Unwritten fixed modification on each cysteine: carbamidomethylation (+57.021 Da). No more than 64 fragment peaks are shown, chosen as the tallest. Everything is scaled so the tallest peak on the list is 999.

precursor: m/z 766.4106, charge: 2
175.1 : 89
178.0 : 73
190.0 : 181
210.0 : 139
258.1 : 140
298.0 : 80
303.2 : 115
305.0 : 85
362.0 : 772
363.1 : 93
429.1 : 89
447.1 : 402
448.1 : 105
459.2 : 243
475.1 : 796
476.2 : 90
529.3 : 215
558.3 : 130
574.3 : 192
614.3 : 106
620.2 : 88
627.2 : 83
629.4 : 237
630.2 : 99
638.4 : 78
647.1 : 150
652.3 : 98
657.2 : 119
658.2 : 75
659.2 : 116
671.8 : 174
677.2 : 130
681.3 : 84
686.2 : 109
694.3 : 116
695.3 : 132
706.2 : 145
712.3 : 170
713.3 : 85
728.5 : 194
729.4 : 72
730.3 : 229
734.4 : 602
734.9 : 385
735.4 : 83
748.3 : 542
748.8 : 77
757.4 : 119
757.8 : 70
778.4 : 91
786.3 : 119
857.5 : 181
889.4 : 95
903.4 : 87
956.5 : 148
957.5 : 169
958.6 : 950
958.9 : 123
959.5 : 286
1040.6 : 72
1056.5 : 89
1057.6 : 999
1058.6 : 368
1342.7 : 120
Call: [Acetyl]-M[Oxidation]DGIVTEVAVGVKR
Confidence: very strong
Mods: acetylation on the N-terminus and oxidation on M1 | Theoretical neutral mass: 1530.8076 Da | Mass error: -0.6 ppm | Matched intensity: 58% | Cleavages seen: 12 of 13 | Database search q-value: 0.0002 | Observed mass: 1530.807 Da | Residues whose order the peaks leave open: G11-V12
Identified fragments:
175.1 : 89 y1
178.0 : 73 ?
190.0 : 181 b1
210.0 : 139 ?
258.1 : 140 ?
298.0 : 80 ?
303.2 : 115 y2
305.0 : 85 b2
362.0 : 772 b3
363.1 : 93 b3 isotope
429.1 : 89 ?
447.1 : 402 a4
448.1 : 105 ?
459.2 : 243 y4
475.1 : 796 b4
476.2 : 90 b4 isotope
529.3 : 215 y10^2
558.3 : 130 y5
574.3 : 192 b5
614.3 : 106 y12^2
620.2 : 88 ?
627.2 : 83 ?
629.4 : 237 y6
630.2 : 99 y6 isotope
638.4 : 78 ?
647.1 : 150 ?
652.3 : 98 ?
657.2 : 119 b6-H2O
658.2 : 75 ?
659.2 : 116 ?
671.8 : 174 y13^2
677.2 : 130 ?
681.3 : 84 ?
686.2 : 109 ?
694.3 : 116 ?
695.3 : 132 ?
706.2 : 145 ?
712.3 : 170 ?
713.3 : 85 ?
728.5 : 194 y7
729.4 : 72 y7 isotope
730.3 : 229 ?
734.4 : 602 ?
734.9 : 385 ?
735.4 : 83 ?
748.3 : 542 ?
748.8 : 77 ?
757.4 : 119 prec-H2O^2
757.8 : 70 ?
778.4 : 91 ?
786.3 : 119 b7-H2O
857.5 : 181 y8
889.4 : 95 ?
903.4 : 87 b8
956.5 : 148 ?
957.5 : 169 ?
958.6 : 950 y9
958.9 : 123 ?
959.5 : 286 ?
1040.6 : 72 y10-NH3
1056.5 : 89 ?
1057.6 : 999 y10
1058.6 : 368 y10 isotope
1342.7 : 120 y13

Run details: Taxon: Homo sapiens. The protease here was trypsin. Instrument used: Orbitrap Fusion Lumos. Fragmentation used: HCD. Fragment m/z values are accurate only to about 0.5.